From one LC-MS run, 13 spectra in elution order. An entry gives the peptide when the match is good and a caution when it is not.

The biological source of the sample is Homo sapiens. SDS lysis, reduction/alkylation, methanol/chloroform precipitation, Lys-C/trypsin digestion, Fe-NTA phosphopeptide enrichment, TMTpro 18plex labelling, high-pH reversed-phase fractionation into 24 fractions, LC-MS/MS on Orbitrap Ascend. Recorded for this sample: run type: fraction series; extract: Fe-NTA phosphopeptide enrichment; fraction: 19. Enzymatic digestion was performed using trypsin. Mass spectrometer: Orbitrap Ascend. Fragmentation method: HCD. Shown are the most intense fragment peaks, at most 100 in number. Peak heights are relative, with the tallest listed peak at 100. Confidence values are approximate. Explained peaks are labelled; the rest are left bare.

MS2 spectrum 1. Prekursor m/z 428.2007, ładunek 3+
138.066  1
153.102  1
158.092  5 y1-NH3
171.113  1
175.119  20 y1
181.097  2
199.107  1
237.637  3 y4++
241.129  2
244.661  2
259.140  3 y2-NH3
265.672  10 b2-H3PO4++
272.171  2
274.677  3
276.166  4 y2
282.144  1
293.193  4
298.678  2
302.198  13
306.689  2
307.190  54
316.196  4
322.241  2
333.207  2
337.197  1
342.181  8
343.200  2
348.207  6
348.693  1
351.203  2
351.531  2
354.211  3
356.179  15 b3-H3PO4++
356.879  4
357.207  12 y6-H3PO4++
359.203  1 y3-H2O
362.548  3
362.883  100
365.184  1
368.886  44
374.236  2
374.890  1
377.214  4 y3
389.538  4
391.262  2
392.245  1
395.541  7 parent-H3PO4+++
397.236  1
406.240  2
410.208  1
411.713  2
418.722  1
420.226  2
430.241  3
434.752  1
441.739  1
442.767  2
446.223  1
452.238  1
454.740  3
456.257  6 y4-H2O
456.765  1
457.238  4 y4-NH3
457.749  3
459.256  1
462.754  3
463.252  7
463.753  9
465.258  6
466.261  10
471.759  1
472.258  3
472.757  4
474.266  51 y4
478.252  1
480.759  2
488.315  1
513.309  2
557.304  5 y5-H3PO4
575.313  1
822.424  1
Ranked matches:
1. (+304.21)-S(+79.97)RT(+79.97)PTTR	0.99
Calculated mass: 1281.5804 Da; Precursor error: -0.1 ppm; Matched intensity: 29%; Source protein: Serine/arginine repetitive matrix protein 2 (SRRM2, Q9UQ35); Neutral mass: 1281.580 Da

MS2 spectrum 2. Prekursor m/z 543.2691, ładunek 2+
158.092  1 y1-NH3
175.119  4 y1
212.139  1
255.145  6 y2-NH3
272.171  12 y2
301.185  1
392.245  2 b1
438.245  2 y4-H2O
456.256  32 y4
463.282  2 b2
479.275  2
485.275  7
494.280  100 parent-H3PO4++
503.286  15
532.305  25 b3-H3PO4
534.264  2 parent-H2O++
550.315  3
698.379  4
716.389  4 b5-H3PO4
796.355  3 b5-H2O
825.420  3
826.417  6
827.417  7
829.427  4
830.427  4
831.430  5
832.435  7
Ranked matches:
1. (+304.21)-SAS(+79.97)PSPR	0.90
2. (+304.21)-SASPS(+79.97)PR	0.05
These differ only in where the modification sits.
Calculated mass: 1084.5239 Da; Precursor error: -0.2 ppm; Matched intensity: 74%; Neutral mass: 1084.524 Da

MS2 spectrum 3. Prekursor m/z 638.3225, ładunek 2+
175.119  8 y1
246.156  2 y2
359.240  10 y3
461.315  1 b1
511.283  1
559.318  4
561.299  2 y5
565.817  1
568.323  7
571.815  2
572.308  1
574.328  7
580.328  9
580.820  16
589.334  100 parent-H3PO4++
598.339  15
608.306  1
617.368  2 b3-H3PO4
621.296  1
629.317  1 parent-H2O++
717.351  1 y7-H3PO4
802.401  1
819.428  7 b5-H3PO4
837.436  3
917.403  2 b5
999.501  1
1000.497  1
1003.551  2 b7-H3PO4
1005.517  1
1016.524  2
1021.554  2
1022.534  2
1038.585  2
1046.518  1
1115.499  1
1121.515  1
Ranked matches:
1. (+304.21)-RS(+79.97)SSDIAR	0.50
2. (+304.21)-RSS(+79.97)SDIAR	0.50
These differ only in where the modification sits.
Source protein: Polyhomeotic-like protein 1 (PHC1, P78364); Neutral mass: 1274.630 Da

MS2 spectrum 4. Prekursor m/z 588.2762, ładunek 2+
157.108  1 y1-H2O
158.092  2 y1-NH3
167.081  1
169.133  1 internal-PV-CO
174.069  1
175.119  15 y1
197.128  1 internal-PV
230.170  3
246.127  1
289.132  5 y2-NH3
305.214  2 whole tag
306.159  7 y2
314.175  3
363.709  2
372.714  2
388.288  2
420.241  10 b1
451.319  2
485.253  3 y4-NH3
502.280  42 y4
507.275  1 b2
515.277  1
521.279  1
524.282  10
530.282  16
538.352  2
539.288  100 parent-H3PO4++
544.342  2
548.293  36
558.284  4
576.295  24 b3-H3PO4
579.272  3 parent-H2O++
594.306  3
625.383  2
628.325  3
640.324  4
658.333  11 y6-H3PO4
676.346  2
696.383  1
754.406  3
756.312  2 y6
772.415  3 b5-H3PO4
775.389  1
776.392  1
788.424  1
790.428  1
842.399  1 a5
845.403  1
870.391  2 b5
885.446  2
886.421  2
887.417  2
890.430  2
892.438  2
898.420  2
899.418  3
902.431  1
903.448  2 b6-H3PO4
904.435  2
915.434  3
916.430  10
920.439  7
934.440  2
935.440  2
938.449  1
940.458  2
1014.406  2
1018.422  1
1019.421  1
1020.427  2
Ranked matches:
1. (+304.21)-DSS(+79.97)PVMR	0.99
Calculated mass: 1174.5378 Da; Precursor error: +0.0 ppm; Matched intensity: 59%; Source protein: Retinoblastoma-like protein 2 (RBL2, Q08999); Neutral mass: 1174.538 Da

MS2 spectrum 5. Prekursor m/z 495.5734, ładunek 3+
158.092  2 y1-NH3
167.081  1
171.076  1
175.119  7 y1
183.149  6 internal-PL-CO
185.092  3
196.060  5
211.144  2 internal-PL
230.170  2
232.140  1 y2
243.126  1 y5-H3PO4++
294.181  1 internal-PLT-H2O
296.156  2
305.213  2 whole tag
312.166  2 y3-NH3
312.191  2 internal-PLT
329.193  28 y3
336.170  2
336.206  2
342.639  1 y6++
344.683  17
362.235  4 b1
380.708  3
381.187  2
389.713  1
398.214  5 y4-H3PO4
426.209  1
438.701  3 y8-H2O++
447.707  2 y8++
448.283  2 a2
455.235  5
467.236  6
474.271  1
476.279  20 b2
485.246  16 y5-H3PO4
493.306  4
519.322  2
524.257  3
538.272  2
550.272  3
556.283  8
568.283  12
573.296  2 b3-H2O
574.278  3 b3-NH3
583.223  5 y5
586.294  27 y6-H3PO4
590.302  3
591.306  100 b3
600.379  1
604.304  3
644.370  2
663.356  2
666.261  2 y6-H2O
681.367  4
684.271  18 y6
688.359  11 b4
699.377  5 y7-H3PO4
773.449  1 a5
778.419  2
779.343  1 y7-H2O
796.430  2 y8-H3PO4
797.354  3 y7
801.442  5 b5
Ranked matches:
1. (+304.21)-GNDPLTSS(+79.97)PGR	0.98
Calculated mass: 1483.6993 Da; Precursor error: -0.6 ppm; Matched intensity: 74%; Source protein: DNA replication licensing factor MCM2 (MCM2, P49736); Neutral mass: 1483.698 Da

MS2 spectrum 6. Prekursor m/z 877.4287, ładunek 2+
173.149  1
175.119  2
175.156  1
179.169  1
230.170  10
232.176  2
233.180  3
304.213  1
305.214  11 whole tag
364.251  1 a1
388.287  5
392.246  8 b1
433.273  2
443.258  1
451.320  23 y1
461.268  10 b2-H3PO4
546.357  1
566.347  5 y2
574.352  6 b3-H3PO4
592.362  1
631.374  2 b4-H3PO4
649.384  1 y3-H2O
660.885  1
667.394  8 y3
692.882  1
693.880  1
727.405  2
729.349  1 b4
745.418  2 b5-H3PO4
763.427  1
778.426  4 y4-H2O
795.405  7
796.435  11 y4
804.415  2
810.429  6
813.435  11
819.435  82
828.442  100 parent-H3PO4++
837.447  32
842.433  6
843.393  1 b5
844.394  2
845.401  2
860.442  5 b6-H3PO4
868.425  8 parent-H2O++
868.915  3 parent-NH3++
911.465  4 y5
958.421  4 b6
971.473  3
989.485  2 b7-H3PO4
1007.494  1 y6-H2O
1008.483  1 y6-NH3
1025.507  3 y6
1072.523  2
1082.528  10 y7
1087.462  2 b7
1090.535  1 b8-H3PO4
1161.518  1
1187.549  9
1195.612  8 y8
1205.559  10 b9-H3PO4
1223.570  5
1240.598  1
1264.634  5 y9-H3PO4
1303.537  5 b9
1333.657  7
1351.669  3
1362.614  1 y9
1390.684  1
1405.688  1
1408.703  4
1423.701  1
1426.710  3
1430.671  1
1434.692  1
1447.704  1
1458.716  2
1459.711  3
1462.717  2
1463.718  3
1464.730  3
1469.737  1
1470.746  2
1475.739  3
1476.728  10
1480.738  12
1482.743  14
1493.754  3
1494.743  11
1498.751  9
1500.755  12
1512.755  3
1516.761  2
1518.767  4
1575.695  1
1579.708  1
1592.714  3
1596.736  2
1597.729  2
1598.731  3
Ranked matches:
1. (+304.21)-SS(+79.97)LGNDETDK(+304.21)	0.99
Calculated mass: 1752.8428 Da; Precursor error: +0.0 ppm; Matched intensity: 44%; Source protein: Protein cordon-bleu (COBL, O75128); Neutral mass: 1752.843 Da

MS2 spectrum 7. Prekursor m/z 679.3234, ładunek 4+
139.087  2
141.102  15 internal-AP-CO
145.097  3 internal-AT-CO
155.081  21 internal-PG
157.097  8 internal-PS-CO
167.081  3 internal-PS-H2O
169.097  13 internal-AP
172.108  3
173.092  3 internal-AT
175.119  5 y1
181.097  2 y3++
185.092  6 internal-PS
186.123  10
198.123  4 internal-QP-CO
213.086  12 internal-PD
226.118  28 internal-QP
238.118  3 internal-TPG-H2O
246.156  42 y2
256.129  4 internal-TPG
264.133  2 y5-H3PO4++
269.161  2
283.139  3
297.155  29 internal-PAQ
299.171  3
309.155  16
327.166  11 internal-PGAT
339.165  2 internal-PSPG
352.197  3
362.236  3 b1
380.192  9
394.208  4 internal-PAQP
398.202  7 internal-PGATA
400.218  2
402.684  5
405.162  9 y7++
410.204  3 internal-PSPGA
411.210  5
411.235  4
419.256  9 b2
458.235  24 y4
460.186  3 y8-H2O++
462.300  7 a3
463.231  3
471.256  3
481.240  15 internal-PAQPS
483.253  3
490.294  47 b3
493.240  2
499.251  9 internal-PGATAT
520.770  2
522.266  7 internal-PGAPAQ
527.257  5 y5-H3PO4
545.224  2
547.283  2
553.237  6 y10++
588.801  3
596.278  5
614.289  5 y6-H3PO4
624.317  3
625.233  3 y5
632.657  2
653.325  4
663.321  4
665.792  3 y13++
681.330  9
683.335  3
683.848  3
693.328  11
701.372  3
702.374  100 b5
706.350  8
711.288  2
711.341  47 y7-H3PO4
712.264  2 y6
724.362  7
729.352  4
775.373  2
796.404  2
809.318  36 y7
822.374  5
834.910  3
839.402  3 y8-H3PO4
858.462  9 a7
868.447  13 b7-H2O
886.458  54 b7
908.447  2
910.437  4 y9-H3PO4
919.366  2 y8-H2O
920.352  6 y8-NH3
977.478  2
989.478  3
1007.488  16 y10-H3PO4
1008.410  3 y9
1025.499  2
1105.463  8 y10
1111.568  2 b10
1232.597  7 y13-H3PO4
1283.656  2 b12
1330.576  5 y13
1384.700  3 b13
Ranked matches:
1. (+304.21)-GGAPDPSPGATATPGAPAQPSS(+79.97)PDAR	0.99
Calculated mass: 2713.2669 Da; Precursor error: -0.9 ppm; Matched intensity: 80%; Source protein: Zinc finger and BTB domain-containing protein 7A (ZBTB7A, O95365); Neutral mass: 2713.264 Da

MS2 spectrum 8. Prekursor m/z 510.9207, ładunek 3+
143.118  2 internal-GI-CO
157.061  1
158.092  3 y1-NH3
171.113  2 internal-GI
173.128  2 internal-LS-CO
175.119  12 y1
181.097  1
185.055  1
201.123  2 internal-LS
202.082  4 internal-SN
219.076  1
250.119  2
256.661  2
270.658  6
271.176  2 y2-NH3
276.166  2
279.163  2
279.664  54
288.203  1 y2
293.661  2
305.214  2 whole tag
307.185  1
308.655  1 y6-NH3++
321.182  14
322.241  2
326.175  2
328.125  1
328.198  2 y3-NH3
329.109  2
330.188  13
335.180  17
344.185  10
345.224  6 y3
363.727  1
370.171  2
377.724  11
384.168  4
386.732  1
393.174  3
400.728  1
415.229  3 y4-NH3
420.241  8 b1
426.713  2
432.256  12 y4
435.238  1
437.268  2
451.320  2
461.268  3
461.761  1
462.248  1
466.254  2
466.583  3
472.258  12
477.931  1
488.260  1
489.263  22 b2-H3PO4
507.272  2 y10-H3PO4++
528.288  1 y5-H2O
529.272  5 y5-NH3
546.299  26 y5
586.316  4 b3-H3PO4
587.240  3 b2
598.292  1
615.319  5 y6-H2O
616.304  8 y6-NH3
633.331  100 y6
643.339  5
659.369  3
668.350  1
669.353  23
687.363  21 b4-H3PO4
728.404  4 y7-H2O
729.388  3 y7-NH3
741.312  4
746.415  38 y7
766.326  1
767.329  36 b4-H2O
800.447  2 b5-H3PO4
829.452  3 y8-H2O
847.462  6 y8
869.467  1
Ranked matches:
1. (+304.21)-DS(+79.97)PTLSNSGIR	0.99
Calculated mass: 1529.7411 Da; Precursor error: -0.6 ppm; Matched intensity: 61%; Source protein: Endoplasmic reticulum transmembrane helix translocase (ATP13A1, Q9HD20); Neutral mass: 1529.740 Da

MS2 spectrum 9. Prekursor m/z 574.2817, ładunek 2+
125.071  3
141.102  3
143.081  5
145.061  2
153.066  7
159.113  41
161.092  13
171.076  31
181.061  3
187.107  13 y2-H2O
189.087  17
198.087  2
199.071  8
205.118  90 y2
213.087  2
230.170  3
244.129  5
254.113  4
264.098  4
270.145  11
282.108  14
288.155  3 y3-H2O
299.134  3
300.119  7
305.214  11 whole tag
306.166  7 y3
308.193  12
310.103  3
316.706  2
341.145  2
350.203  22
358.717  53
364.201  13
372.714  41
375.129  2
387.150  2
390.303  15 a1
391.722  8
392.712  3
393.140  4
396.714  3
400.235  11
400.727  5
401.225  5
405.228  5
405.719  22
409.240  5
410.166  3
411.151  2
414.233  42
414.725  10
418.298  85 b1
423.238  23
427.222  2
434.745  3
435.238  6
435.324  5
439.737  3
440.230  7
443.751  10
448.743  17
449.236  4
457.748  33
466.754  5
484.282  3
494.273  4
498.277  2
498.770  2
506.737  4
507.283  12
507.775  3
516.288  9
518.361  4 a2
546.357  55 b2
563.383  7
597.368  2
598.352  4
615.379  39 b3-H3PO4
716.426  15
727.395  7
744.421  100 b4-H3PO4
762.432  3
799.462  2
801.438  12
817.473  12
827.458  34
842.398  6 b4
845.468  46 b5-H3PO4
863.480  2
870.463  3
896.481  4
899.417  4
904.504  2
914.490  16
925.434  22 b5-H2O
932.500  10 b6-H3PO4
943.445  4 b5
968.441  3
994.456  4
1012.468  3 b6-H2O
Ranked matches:
1. (+304.21)-LQS(+79.97)ETSV	0.99
Calculated mass: 1146.5494 Da; Precursor error: -0.5 ppm; Matched intensity: 40%; Neutral mass: 1146.549 Da

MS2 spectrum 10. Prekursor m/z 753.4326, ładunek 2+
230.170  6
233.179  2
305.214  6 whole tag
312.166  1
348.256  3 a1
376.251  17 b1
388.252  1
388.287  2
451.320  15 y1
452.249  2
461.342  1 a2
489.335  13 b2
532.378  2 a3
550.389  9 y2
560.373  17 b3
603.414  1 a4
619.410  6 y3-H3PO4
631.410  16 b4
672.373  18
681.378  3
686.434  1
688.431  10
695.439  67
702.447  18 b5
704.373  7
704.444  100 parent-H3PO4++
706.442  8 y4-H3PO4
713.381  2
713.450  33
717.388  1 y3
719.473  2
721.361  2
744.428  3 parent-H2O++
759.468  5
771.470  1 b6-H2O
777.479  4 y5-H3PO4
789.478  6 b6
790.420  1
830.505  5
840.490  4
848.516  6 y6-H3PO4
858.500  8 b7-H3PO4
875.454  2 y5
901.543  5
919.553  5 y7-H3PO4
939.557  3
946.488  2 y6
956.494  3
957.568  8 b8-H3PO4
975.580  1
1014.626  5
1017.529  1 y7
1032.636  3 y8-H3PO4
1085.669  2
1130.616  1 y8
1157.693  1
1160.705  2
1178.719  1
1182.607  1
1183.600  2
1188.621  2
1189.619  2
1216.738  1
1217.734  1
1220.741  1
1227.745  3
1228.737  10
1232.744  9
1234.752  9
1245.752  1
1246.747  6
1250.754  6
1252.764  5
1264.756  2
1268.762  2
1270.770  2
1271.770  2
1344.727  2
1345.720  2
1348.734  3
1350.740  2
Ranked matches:
1. (+304.21)-ALAAASS(+79.97)VK(+304.21)	0.99
Calculated mass: 1504.8511 Da; Precursor error: -0.3 ppm; Matched intensity: 51%; Source protein: Serine/threonine-protein kinase DCLK2 (DCLK2, Q8N568); Neutral mass: 1504.851 Da

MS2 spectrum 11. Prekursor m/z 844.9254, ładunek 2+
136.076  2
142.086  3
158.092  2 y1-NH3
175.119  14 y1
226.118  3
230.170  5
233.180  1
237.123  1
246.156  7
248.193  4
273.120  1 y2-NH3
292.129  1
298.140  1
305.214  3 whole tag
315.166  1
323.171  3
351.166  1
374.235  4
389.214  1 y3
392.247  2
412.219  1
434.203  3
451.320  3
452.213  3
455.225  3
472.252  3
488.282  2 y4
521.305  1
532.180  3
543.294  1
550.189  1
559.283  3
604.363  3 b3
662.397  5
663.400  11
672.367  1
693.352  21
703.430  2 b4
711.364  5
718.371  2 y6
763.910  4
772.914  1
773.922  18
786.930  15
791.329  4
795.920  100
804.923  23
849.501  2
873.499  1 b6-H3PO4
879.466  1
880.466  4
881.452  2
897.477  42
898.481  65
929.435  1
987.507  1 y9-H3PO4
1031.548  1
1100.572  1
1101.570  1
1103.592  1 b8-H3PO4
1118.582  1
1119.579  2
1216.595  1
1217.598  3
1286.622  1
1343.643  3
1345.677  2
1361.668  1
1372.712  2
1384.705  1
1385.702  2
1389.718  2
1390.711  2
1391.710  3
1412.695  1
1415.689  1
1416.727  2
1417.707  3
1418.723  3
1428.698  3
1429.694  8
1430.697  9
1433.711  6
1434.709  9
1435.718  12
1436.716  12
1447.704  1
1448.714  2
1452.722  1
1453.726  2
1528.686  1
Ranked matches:
1. (+304.21)-GLEVTS(+79.97)TEVVDR	0.45
2. (+304.21)-GLEVT(+79.97)STEVVDR	0.40
These differ only in where the modification sits.
Source protein: Rho guanine nucleotide exchange factor 40 (ARHGEF40, Q8TER5); Neutral mass: 1687.836 Da

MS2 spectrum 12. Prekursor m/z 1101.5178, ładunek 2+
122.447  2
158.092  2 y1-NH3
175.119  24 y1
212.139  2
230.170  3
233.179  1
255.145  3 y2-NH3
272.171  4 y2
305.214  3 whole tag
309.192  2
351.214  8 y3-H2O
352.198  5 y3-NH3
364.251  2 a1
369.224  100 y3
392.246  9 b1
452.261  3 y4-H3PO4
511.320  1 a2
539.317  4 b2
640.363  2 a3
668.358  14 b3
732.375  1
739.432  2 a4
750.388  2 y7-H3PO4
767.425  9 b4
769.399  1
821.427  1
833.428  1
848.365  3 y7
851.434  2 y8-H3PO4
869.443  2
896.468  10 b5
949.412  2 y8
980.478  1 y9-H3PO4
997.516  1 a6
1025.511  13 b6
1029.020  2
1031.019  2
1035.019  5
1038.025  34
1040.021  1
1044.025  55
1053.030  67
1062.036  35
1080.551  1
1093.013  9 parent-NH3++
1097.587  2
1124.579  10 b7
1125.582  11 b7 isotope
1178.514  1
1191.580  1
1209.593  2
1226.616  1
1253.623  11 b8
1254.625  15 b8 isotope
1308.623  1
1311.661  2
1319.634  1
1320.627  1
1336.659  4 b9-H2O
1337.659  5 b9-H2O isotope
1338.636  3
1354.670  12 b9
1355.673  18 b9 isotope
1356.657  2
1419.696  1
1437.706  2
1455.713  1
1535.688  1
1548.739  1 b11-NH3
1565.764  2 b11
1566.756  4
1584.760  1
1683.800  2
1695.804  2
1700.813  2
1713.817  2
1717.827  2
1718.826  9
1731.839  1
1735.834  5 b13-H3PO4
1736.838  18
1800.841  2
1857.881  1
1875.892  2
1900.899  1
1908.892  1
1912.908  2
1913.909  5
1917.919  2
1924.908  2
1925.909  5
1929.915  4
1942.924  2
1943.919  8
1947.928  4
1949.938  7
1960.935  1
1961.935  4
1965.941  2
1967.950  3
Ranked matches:
1. (+304.21)-SFEVEEVETPNST(+79.97)PPR	0.95
Calculated mass: 2201.0214 Da; Precursor error: -0.2 ppm; Matched intensity: 49%; Source protein: Septin-9 (SEPTIN9, Q9UHD8); Neutral mass: 2201.021 Da

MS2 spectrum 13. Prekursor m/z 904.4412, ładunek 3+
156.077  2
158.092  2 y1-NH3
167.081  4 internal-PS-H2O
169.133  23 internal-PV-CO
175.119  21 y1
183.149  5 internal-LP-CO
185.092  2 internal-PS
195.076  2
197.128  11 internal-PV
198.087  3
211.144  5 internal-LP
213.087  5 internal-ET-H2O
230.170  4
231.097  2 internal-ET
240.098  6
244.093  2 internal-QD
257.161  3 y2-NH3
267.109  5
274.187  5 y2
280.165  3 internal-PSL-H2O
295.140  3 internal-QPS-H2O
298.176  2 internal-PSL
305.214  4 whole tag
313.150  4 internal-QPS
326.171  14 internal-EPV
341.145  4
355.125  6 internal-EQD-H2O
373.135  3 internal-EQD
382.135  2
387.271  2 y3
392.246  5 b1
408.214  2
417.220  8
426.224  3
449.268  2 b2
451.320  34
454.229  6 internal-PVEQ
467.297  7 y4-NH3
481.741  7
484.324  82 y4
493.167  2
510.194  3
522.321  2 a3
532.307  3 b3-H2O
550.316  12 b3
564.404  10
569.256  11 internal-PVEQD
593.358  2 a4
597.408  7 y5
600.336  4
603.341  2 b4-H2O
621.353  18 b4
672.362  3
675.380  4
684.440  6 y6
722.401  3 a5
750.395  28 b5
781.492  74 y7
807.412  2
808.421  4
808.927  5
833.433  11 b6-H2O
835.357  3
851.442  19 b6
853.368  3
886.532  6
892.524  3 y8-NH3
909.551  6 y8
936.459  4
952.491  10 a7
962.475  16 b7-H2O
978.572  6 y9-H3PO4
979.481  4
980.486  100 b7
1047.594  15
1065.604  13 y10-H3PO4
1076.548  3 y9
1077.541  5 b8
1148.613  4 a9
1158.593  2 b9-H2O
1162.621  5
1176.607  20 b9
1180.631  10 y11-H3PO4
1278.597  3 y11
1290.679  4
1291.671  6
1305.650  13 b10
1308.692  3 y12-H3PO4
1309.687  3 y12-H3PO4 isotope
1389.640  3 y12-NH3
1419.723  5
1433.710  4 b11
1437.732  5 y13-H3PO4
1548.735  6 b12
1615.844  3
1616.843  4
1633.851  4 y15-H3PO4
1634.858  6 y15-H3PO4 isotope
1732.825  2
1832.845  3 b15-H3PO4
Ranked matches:
1. (+304.21)-SGTAETEPVEQDSS(+79.97)QPSLPLVR	0.98
Calculated mass: 2710.3023 Da; Precursor error: -0.2 ppm; Matched intensity: 79%; Source protein: TP53-binding protein 1 (TP53BP1, Q12888); Neutral mass: 2710.302 Da